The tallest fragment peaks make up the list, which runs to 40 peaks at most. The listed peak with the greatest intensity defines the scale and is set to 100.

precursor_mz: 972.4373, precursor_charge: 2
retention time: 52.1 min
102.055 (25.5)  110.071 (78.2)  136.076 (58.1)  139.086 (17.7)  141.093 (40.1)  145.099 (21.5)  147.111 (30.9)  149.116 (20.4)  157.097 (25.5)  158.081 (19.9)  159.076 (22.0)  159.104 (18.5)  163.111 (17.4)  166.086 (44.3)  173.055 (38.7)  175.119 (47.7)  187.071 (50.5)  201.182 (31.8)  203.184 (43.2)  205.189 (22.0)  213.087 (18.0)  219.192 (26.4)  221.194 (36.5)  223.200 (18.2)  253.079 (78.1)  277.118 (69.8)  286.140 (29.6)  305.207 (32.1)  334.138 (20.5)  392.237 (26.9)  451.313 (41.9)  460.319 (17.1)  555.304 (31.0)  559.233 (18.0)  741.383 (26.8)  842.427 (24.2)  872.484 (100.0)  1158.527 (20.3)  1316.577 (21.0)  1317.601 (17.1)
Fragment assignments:
ion	m/z
y1	166.086
b2	555.304
b3	741.383
b4	842.427
b8	1158.527
y2-H2O	277.118
y3-H2O	334.138
immonium E	102.055
immonium Y	136.076
Match: (+304.21)-SYWTGGSDSAFEGEF, 0.85
Molecular formula: C81[13C]7H118N19[15N]O30
Calculated monoisotopic mass: 1942.8528 Da
Precursor mass error: +3.7 ppm
Explained intensity: 24%
Cleavages seen: 5 of 14
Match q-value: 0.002
Protein's organism: Penaeus vannamei
Measured neutral mass: 1942.860 Da
Order not shown by the fragments: S1-Y2, G5-D8, S9-E14

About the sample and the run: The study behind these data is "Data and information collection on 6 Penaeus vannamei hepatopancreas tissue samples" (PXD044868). Organism(s): Penaeus vannamei. Proteins were cut into peptides with trypsin. Data acquired on Q Exactive HF.